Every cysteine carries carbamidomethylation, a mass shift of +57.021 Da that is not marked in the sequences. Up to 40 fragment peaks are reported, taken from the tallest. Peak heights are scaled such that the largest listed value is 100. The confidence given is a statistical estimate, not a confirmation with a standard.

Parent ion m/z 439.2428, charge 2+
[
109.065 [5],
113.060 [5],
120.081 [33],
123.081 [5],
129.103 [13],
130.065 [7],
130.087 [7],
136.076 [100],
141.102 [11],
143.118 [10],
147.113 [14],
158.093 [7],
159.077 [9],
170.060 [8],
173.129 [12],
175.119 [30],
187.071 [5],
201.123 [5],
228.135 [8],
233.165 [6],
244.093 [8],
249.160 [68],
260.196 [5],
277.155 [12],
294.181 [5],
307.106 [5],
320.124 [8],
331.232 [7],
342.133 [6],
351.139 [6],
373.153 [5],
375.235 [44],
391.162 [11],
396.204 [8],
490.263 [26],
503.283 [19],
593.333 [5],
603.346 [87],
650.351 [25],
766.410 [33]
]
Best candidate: GGLFGDAIK (confidence 99%)
Molecular formula: C40H64N10O12
Bonds covered: 5 of 8
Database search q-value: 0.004
Residues whose order the peaks leave open: G1-L3, G5-D6
Labelled peaks: 120.081 imm. F; 129.103 y1-H2O; 130.087 y1-NH3; 147.113 y1; 228.135 b3; 260.196 y2; 331.232 y3; 503.283 y5; 650.351 y6

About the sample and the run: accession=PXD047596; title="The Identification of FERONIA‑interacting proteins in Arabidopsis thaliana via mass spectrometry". The analysed material came from Arabidopsis thaliana. Cleavage enzyme: trypsin. MS instrument: Q Exactive HF-X | fragmentation: HCD.